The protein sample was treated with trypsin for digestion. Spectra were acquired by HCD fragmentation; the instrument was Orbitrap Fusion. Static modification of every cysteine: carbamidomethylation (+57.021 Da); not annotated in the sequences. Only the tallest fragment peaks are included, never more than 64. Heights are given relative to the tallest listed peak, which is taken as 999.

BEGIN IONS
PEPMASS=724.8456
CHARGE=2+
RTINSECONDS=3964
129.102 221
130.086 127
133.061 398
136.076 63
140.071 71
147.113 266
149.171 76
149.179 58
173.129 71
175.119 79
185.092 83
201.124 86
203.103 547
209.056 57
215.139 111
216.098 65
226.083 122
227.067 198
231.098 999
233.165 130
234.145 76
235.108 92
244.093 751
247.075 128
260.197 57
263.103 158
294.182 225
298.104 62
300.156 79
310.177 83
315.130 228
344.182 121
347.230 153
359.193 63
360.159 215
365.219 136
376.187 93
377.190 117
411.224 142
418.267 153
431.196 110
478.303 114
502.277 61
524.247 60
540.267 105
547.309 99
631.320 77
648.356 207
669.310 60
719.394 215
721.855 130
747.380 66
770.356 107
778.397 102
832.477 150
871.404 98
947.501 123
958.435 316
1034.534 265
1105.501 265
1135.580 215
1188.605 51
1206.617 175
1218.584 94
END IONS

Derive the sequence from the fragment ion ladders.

From precursor m/z 724.8456 and charge 2+, the neutral mass comes to 1447.677 Da.

Start at 19.018 (water plus a proton) and follow the y series from the C-terminus:
y1 147.113: +128.095 = K
y2 310.177: +163.064 = Y
y3 411.224: +101.047 = T
y4 540.267: +129.043 = E
y5 669.310: +129.043 = E
y6 770.356: +101.046 = T
y7 871.404: +101.048 = T
y8 958.435: +87.031 = S
y9 1105.501: +147.066 = F
y10 1218.584: +113.083 = L/I
Final y -> MH+: 230.10 = a mass that would fit E + T, or M + V

Stepping through the b ions from the N-terminus, beginning from a proton (1.007):
b2 231.098: +230.091 = a mass that would fit E + T, or M + V
b3 344.182: +113.084 = L/I

That gives <230.091>LFSTTEETYK; these steps do not settle the rest. L = Leu or Ile.

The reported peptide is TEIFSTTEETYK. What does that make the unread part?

Gap 230.091 -> TE (230.090)
Its calculated mass is 1447.672 Da, and the precursor gives 1447.677.

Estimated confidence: 0.99
Explained peaks:
- b(2), 231.098
- a(2), 203.103
- y(8), 958.435
- y(1), 147.113
- y(9), 1105.501
- y(1)-H2O, 129.102
- y(3), 411.224
- y(1)-NH3, 130.086
- b(3), 344.182
- y(6), 770.356
- y(4), 540.267
- y(7), 871.404
- y(10), 1218.584
- y(2), 310.177
- imm(Y), 136.076
- y(5), 669.310
Another precursor seems to contribute: DQATSDLATEASLK, 2+, precursor 725.36. Ions: b(2) 244.093, y(2) 260.197, b(3) 315.130, y(3) 347.230, y(4) 418.267, y(5) 547.309, y(6) 648.356, y(7) 719.394, y(8) 832.477, y(9) 947.501, y(10) 1034.534, y(11) 1135.580, y(12) 1206.617